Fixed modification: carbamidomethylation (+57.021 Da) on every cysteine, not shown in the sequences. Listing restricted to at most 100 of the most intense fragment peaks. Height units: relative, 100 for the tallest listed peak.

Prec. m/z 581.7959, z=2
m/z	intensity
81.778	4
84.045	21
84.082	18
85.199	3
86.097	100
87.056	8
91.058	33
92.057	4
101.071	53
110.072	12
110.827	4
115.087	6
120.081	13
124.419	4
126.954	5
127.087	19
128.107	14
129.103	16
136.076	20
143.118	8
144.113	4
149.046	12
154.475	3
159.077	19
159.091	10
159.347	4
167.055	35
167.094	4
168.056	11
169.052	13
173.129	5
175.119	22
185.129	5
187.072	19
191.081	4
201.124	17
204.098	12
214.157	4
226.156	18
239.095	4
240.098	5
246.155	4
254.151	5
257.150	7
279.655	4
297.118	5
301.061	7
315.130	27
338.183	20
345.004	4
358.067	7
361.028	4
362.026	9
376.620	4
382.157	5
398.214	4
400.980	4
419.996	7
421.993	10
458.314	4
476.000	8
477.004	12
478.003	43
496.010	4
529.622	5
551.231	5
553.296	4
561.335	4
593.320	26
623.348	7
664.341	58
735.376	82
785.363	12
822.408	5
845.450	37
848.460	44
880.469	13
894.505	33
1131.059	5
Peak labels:
- 175.12: y1 +R
- 246.16: y2 +A
- 664.34: y6
- 735.38: y7 +A
- 848.46: y8 +L
- 187.07: b2 +DA
- 315.13: b3 +Q
- 297.12: b3-H2O
- 159.08: a2
- 84.05: imm(E-H2O)
- 86.10: imm(L/I)
- 101.07: imm(Q)
- 120.08: imm(F)
ID: DAQLAAFEAAR
Estimated confidence: confident
PTMs: none
Formula: C50H79N15O17
Precursor mass error: -0.5 ppm
Matched intensity: 41%
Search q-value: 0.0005
Measured neutral mass: 1161.577 Da

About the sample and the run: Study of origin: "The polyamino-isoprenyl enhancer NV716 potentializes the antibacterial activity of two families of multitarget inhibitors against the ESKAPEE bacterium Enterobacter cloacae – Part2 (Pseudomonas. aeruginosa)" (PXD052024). Sample species: Pseudomonas aeruginosa BWHPSA046. The sample: strain: PAO1; material: total cell lysate; extract: streptavidin enrichment of desthiobiotin-clicked proteins. Proteolysis: trypsin. Which instrument? Q Exactive Plus. Processing: isotope clusters collapsed and converted to charge 1; other peaks left as measured.